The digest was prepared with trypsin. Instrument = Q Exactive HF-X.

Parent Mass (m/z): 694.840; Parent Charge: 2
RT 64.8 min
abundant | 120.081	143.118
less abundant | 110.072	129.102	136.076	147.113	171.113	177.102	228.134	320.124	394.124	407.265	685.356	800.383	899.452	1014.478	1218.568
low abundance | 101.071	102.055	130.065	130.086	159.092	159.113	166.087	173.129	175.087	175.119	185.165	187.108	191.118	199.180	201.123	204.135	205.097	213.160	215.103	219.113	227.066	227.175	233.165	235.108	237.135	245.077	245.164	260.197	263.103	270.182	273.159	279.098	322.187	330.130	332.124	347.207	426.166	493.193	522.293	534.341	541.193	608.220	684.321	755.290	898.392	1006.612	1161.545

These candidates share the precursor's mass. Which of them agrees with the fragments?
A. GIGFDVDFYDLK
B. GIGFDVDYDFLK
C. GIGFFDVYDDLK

It's B: GIGFDVDYDFLK. Matches among the b and y ions: 10 for A, 12 for B and 7 for C.

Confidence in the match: 99%
Matched peaks: 120.08 (imm. F), 129.10 (y1-H2O), 130.09 (y1-NH3), 136.08 (imm. Y), 143.12 (a2), 147.11 (y1), 171.11 (b2), 177.10 (int GF-CO), 187.11 (int DV-CO), 205.10 (int GF), 215.10 (int DV), 228.13 (b3), 235.11 (int FD-CO), 260.20 (y2), 263.10 (int FD), 279.10 (int DY), 320.12 (int GFD), 330.13 (int DVD), 394.12 (int DYD), 407.27 (y3), 426.17 (int YDF), 493.19 (int DVDY), 522.29 (y4), 541.19 (int DYDF), 685.36 (y5), 800.38 (y6), 899.45 (y7), 1014.48 (y8), 1161.55 (y9), 1218.57 (y10)